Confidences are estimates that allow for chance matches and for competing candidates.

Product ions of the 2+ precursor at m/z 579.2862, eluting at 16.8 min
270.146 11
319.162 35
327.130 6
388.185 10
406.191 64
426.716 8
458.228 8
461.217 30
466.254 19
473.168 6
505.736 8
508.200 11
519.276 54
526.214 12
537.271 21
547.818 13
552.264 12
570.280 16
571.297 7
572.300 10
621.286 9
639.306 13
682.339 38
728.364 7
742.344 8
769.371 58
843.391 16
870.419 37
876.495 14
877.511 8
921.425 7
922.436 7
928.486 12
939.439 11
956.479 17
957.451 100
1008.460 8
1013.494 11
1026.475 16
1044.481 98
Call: ISSTSYISN(deam)GK
Confidence: high, 95%
Molecular formula: C49H80N12O20 | Calculated monoisotopic mass: 1156.5612 Da | Explained intensity: 66% | Bonds covered: 8 of 10 | Neutral mass: 1156.558 Da | Order not shown by the fragments: N9-K11
Identified fragments: {"b_3-H2O+": 270.146, "y_3+": 319.162, "y_4-H2O+": 388.185, "y_4+": 406.191, "b_5-H2O+": 458.228, "y_5+": 519.276, "p-H2O++": 570.280, "b_6-H2O+": 621.286, "y_6+": 682.339, "y_7+": 769.371, "y_8+": 870.419, "y_9-H2O+": 939.439, "y_9+": 957.451, "y_10-H2O+": 1026.475, "y_10+": 1044.481}

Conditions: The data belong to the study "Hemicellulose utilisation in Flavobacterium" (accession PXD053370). Organism of origin: Flavobacterium sp. F52. The sample: strain: DSM2064 (UW101); material: whole cells; medium: minimal A medium with xyloglucan. Enzyme used for proteolysis: trypsin. MS instrument: Orbitrap Fusion.